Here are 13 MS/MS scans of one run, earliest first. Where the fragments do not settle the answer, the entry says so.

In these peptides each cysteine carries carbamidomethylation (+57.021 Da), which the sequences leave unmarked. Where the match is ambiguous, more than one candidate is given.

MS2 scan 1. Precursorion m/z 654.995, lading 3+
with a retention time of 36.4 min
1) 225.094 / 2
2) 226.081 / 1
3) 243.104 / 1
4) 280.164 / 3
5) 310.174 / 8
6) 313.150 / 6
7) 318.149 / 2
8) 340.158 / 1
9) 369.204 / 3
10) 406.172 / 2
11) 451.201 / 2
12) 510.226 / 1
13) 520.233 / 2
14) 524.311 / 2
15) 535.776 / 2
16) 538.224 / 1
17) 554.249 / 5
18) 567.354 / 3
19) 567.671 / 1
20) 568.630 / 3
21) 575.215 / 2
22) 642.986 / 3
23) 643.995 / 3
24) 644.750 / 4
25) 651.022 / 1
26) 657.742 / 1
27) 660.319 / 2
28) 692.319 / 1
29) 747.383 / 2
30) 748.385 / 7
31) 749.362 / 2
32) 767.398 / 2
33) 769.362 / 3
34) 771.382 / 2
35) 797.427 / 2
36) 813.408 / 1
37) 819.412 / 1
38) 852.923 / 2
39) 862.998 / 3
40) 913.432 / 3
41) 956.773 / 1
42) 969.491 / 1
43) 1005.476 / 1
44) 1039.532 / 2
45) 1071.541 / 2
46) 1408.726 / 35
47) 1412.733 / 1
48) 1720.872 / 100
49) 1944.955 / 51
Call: QNPQSPIQTSLSKEDYK (confidence 0.99)
Molecular formula: C84H135N23O31
Monoisotopic mass: 1961.9694 Da
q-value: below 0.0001
Protein's organism: Flavobacterium johnsoniae
Precursor neutral mass: 1961.963 Da
Ion assignments:
  310.17 y2
  554.25 y4
  769.36 y6
  969.49 y8
  535.78 y9++
  1408.73 y12
  748.39 y13++
  1720.87 y15
  243.10 b2
  340.16 b3
  225.09 b2-H2O
  226.08 b2-NH3
  451.20 b4-NH3
  538.22 b5-NH3
  747.38 b7-H2O
  313.15 int(PQS)

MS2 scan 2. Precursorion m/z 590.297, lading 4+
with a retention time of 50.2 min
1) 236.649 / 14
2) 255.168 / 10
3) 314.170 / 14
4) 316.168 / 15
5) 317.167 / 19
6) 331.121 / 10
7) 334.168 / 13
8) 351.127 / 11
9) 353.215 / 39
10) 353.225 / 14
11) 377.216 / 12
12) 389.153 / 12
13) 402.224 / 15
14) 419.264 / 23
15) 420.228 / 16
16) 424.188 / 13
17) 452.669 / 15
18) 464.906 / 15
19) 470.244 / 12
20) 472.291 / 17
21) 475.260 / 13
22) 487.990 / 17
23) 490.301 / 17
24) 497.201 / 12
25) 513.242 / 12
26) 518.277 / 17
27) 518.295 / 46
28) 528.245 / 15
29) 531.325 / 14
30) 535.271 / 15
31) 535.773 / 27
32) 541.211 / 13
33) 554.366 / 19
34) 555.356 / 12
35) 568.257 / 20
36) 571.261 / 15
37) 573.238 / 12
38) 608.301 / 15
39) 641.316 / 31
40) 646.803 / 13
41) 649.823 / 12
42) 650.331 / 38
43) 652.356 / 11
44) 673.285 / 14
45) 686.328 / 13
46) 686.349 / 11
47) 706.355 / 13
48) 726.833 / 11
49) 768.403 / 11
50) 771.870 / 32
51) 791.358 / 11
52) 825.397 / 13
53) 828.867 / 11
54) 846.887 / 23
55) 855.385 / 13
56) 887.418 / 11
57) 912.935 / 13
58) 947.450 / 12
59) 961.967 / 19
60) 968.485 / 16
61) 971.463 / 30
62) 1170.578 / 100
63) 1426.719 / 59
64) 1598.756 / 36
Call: IAFSVIEGDQQTTNDADRIHK (confidence 0.90)
Molecular formula: C100H160N30O36
Monoisotopic mass: 2357.1612 Da
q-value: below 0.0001
Protein's organism: Flavobacterium johnsoniae
Precursor neutral mass: 2357.159 Da
Ion assignments:
  968.49 y8
  535.27 y9++
  1170.58 y10
  649.82 y11++
  1598.76 y14
  518.30 b5
  641.32 y11-NH3++
  791.36 y14-NH3++
  855.39 y15-H2O++
  961.97 y17-NH3++
  490.30 a5
  331.12 int(TND)

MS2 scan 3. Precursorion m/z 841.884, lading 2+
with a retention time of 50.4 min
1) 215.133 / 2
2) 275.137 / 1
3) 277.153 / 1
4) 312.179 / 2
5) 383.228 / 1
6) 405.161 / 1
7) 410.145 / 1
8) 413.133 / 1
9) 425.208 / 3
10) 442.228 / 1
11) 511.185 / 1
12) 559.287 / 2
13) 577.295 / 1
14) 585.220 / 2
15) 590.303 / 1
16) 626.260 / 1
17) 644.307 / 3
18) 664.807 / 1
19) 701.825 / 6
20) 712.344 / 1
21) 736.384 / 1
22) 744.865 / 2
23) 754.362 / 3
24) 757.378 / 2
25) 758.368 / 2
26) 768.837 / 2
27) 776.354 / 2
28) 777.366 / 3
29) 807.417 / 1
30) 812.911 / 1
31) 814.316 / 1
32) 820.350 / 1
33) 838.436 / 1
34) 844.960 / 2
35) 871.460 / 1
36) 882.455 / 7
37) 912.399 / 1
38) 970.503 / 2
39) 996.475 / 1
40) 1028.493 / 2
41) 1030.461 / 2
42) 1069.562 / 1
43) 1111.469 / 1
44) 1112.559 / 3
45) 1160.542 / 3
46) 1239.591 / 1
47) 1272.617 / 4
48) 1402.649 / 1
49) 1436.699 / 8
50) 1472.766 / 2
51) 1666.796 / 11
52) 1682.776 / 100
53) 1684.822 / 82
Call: MDYLYDKVETYDK (confidence 0.90)
Molecular formula: C76H111N15O26S
Monoisotopic mass: 1681.7545 Da
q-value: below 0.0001
Precursor neutral mass: 1681.753 Da
Ion assignments:
  425.21 y3
  754.36 y6
  882.46 y7
  1160.54 y9
  1436.70 y11
  776.35 y12++
  410.15 b3
  1028.49 b8
  768.84 b12++
  912.40 b7-NH3
  1682.78 precursor

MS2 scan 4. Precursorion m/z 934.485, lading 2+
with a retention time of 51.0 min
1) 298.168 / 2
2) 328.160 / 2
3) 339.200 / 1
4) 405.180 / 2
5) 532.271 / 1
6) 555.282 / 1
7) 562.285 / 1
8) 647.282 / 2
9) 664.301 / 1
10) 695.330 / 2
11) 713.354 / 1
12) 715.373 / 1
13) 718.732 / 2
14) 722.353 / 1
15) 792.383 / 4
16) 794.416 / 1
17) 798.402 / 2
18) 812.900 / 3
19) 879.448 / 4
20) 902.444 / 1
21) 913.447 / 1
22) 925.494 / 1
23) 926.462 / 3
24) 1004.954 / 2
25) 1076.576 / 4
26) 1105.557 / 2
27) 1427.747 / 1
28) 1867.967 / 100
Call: AAINAHSVNVVPYVNGDK (confidence 0.60) or something unlisted (confidence 0.40)
Precursor neutral mass: 1866.955 Da
Ion assignments:
  532.27 y5
  695.33 y6
  792.38 y7
  1076.58 b11

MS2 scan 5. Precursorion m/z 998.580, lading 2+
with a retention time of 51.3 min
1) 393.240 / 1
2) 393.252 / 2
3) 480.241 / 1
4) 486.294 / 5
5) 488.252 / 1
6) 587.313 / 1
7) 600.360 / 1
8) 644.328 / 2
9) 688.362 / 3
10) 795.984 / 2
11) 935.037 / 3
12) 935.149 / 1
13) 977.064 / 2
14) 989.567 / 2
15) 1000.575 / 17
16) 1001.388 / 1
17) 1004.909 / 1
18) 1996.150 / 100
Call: YNPLVTPKPGTTLKPELK (confidence 0.60) or something unlisted (confidence 0.40)
Precursor neutral mass: 1995.145 Da
Ion assignments:
  486.29 y4
  488.25 b4
  587.31 b5
  688.36 b6
  989.57 precursor-H2O++
  1996.15 precursor

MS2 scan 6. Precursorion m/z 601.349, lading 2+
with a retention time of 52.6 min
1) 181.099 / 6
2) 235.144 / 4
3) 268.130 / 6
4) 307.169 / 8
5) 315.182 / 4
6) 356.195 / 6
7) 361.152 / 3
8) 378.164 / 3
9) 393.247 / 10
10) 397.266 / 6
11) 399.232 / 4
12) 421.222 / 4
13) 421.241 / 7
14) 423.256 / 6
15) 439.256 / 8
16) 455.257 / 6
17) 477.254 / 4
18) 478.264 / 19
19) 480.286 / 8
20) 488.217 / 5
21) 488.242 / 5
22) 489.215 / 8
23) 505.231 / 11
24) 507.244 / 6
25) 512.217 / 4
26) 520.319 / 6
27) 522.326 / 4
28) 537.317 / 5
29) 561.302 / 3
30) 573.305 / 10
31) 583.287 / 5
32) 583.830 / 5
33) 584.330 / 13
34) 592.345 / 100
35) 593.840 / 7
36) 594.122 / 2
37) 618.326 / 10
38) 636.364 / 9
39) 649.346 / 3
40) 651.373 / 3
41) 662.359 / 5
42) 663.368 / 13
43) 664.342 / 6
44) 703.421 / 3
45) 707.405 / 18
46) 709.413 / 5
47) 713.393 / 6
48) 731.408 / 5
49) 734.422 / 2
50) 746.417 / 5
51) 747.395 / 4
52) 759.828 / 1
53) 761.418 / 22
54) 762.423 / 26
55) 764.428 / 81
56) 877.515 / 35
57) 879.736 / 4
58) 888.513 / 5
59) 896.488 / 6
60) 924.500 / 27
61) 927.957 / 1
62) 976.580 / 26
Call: QPVIGANVYIK (confidence 0.99)
Molecular formula: C56H92N14O15
Monoisotopic mass: 1200.6867 Da
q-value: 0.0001
Protein's organism: Flavobacterium johnsoniae
Precursor neutral mass: 1200.683 Da
Ion assignments:
  423.26 y3
  522.33 y4
  636.36 y5
  707.41 y6
  764.43 y7
  877.52 y8
  439.26 y8++
  976.58 y9
  537.32 y10++
  747.40 y7-NH3
  480.29 y9-NH3++
  421.24 b4-NH3
  478.26 b5-NH3
  662.36 b7-H2O
  761.42 b8-H2O
  762.42 b8-NH3
  924.50 b9-H2O
  592.35 precursor-H2O++

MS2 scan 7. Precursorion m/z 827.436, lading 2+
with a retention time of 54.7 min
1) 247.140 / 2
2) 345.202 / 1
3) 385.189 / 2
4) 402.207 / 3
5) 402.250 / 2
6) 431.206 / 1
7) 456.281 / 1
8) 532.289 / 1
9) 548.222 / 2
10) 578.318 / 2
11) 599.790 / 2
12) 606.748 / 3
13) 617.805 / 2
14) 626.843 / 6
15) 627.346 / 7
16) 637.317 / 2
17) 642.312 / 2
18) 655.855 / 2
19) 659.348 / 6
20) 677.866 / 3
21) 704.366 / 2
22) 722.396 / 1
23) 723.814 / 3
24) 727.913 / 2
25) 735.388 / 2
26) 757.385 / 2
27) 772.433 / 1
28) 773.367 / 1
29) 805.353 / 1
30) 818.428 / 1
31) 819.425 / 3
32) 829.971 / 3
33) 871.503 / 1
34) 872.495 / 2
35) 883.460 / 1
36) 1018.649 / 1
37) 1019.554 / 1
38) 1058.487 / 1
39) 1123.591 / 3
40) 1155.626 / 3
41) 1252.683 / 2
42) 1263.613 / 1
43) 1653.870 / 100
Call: SNVTPHFVIGAEVGAR (confidence 0.90)
Molecular formula: C73H116N22O22
Monoisotopic mass: 1652.8635 Da
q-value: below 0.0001
Protein's organism: Flavobacterium johnsoniae
Precursor neutral mass: 1652.857 Da
Ion assignments:
  402.25 y4
  659.35 y7
  772.43 y8
  871.50 y9
  1155.63 y11
  578.32 y11++
  1252.68 y12
  626.84 y12++
  1123.59 b11
  818.43 precursor-H2O++
  1653.87 precursor
  627.35 y12++ isotope

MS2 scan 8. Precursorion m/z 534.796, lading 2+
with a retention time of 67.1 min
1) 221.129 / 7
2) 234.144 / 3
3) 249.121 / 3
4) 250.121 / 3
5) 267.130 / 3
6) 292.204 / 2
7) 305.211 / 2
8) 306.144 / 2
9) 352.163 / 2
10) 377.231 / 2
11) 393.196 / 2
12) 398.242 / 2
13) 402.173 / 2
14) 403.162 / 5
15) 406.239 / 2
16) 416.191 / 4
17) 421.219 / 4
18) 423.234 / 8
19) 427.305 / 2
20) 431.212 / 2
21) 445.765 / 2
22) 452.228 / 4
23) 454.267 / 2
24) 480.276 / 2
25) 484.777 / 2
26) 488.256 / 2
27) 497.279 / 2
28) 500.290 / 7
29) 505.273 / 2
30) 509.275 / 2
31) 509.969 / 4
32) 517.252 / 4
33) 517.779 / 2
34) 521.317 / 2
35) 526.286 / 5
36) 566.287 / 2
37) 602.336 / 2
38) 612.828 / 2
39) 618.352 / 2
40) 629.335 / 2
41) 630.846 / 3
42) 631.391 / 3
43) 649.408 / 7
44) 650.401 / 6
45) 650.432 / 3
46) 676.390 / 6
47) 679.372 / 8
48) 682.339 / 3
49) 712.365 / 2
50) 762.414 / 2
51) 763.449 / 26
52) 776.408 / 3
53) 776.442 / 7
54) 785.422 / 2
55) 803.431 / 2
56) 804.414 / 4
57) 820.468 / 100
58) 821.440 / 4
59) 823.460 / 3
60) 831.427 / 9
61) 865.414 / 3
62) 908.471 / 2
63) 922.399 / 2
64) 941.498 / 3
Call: TFGNIITFR (confidence 0.99)
Molecular formula: C50H77N13O13
Monoisotopic mass: 1067.5764 Da
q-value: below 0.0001
Protein's organism: Flavobacterium johnsoniae
Precursor neutral mass: 1067.577 Da
Ion assignments:
  423.23 y3
  649.41 y5
  763.45 y6
  820.47 y7
  249.12 b2
  306.14 b3
  631.39 y5-H2O
  803.43 y7-NH3
  402.17 b4-H2O
  403.16 b4-NH3
  629.34 b6-NH3
  221.13 a2
  526.29 precursor-NH3++
  398.24 int(GNII)

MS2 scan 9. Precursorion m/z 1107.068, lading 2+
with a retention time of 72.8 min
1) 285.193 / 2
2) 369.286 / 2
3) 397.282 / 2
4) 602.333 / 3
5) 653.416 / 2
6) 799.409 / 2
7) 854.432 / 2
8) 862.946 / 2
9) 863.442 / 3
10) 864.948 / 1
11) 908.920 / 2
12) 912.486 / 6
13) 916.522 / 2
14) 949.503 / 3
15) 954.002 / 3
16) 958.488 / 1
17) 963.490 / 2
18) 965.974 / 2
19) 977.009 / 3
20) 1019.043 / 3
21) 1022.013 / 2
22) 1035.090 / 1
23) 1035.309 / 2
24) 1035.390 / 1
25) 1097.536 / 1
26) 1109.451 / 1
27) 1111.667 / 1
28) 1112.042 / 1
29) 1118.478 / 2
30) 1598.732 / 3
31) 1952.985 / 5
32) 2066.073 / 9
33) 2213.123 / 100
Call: AVILPDAVHSDHCPVLVEIE (confidence 0.90)
Molecular formula: C98H157N25O31S
Monoisotopic mass: 2212.1198 Da
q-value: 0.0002
Precursor neutral mass: 2212.121 Da
Ion assignments:
  602.33 y5
  958.49 y8
  908.92 y16++
  1022.01 y18++
  397.28 b4
  916.52 b9
  862.95 b16++
  912.49 b17++
  1952.99 b18
  977.01 b18++
  2066.07 b19
  369.29 a4
  2213.12 precursor
  863.44 b16++ isotope

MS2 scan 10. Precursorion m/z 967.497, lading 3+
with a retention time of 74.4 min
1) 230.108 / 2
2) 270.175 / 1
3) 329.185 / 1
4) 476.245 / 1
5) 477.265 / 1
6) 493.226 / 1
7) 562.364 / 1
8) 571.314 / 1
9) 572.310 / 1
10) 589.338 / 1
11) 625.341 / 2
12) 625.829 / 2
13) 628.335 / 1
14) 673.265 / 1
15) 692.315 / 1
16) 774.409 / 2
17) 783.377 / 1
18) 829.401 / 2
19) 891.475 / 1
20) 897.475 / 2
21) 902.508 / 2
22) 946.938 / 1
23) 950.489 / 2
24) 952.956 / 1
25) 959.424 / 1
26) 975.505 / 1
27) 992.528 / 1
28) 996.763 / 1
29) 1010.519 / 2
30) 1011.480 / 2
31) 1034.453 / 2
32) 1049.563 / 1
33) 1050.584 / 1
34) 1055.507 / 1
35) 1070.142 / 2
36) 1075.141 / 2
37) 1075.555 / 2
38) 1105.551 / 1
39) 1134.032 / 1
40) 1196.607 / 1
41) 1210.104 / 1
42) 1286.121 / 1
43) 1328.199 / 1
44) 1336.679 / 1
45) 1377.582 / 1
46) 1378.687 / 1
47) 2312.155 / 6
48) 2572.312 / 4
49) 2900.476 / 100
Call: TQVFLYEADTDRLVEAFKNNNTIAK (confidence 0.90)
Molecular formula: C129H202N34O42
Monoisotopic mass: 2899.4716 Da
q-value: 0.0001
Protein's organism: Flavobacterium johnsoniae
Precursor neutral mass: 2899.469 Da
Ion assignments:
  774.41 y7
  902.51 y8
  1049.56 y9
  625.34 y11++
  1010.52 y18++
  2312.16 y20
  2572.31 y22
  329.19 b3
  476.25 b4
  589.34 b5
  571.31 b5-H2O
  572.31 b5-NH3
  2900.48 precursor

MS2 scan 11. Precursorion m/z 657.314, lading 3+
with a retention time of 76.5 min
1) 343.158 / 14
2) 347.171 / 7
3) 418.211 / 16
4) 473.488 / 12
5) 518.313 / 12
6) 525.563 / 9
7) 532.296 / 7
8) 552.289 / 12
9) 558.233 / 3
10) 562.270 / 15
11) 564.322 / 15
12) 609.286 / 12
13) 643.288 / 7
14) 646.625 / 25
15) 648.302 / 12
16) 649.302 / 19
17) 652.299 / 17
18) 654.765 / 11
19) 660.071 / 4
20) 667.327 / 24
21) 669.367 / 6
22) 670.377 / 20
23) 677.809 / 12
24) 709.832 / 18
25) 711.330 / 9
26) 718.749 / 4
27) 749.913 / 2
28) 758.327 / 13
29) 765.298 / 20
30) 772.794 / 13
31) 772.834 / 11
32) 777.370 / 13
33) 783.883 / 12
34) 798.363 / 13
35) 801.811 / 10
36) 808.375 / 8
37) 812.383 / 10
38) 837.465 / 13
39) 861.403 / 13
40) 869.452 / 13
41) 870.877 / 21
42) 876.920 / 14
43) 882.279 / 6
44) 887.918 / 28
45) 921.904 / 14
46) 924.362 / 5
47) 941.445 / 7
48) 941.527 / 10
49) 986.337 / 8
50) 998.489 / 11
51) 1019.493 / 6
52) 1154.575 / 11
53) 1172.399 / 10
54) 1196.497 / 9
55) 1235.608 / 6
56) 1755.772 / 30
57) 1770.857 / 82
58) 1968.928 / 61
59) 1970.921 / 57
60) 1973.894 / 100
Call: AQFAIKPDWDMDMVFR (confidence 0.90)
Molecular formula: C90H132N22O24S2
Monoisotopic mass: 1968.9226 Da
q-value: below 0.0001
Protein's organism: Flavobacterium johnsoniae
Precursor neutral mass: 1968.920 Da
Ion assignments:
  552.29 y4
  667.33 y5
  798.36 y6
  812.38 y13++
  1770.86 y14
  347.17 b3
  418.21 b4
  652.30 b11++
  709.83 b12++
  649.30 y5-H2O
  1196.50 y9-H2O
  711.33 y11-H2O++
  876.92 y14-H2O++
  941.45 y15-NH3++
  1154.58 b10-H2O

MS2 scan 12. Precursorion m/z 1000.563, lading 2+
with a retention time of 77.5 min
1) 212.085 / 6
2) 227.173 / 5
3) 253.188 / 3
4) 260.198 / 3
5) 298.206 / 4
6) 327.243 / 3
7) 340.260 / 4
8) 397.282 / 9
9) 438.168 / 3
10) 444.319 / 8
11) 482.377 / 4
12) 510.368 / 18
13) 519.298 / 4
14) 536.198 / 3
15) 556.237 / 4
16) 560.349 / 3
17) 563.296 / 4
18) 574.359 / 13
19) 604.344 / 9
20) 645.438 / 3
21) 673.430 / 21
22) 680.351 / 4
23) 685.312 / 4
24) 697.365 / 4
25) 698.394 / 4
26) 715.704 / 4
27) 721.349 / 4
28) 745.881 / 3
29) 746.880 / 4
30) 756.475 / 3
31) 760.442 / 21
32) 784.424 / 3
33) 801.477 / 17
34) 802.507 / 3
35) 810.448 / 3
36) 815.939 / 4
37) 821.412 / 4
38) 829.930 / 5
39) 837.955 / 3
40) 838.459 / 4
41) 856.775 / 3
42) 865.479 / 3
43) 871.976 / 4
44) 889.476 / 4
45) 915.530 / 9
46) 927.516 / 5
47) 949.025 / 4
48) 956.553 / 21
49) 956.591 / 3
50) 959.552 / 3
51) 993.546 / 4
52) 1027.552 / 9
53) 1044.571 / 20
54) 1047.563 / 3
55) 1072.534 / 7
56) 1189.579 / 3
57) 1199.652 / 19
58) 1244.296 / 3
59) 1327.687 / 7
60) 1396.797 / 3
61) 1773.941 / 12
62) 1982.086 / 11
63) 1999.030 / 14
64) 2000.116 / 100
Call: ILVALYQNEPVGVCALIK (confidence 0.99)
Molecular formula: C92H154N22O25S
Monoisotopic mass: 1999.1176 Da
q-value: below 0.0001
Protein's organism: Flavobacterium johnsoniae
Precursor neutral mass: 1999.111 Da
Ion assignments:
  260.20 y2
  444.32 y4
  604.34 y5
  760.44 y7
  956.55 y9
  1199.65 y11
  1327.69 y12
  745.88 y13++
  837.96 y15++
  1773.94 y16
  227.17 b2
  397.28 b4
  510.37 b5
  673.43 b6
  801.48 b7
  915.53 b8
  1044.57 b9
  1396.80 b13
  1027.55 b9-NH3
  645.44 a6
  2000.12 precursor
  838.46 y15++ isotope

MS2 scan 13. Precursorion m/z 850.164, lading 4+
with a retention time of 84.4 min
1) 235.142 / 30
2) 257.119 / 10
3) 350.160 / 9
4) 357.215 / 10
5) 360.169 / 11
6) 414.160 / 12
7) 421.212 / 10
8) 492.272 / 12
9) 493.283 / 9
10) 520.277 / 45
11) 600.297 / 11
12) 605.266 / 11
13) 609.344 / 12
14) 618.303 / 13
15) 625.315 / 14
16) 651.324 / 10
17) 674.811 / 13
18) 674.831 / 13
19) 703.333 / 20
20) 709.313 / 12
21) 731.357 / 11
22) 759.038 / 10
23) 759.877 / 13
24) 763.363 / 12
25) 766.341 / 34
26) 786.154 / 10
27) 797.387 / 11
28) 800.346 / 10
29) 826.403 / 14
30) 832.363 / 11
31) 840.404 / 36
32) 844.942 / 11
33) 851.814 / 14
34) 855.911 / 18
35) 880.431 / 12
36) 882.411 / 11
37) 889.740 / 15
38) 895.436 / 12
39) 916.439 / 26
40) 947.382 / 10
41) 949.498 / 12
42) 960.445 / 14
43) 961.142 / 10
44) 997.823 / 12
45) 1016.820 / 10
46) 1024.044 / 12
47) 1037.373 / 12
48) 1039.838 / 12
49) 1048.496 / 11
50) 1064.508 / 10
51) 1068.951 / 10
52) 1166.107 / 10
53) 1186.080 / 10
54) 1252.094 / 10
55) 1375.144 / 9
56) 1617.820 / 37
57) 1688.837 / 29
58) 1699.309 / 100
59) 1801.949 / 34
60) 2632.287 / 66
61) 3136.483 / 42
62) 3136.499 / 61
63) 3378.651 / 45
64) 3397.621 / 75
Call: VYSGLMDIMDDNELLAVIGHEIGHVANNDSR (confidence 0.90)
Molecular formula: C144H229N41O50S2
Monoisotopic mass: 3396.6078 Da
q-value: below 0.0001
Precursor neutral mass: 3396.627 Da
Ion assignments:
  605.27 y5
  674.83 y12++
  703.33 y13++
  759.88 y14++
  1617.82 y15
  1688.84 y16
  844.94 y16++
  1801.95 y17
  840.40 y23+++
  2632.29 y24
  916.44 y25+++
  997.82 y27+++
  1016.82 y28+++
  520.28 b5
  651.32 b6
  766.34 b7
  3136.48 b29
  1064.51 y10-H2O
  949.50 y18-NH3++
  1186.08 y22-NH3++
  235.14 a2
  1699.31 precursor++
  3397.62 precursor
  421.21 int(YSGL)

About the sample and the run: Material from Flavobacterium johnsoniae was analysed. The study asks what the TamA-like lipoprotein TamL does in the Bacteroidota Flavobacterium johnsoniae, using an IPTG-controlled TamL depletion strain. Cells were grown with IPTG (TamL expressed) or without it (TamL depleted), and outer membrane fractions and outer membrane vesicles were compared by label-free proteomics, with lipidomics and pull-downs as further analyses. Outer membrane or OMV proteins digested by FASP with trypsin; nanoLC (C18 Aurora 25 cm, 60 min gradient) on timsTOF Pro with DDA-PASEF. Experimental condition: medium: CYE medium. Enzymatic digestion was performed using trypsin. Recorded on timsTOF Pro.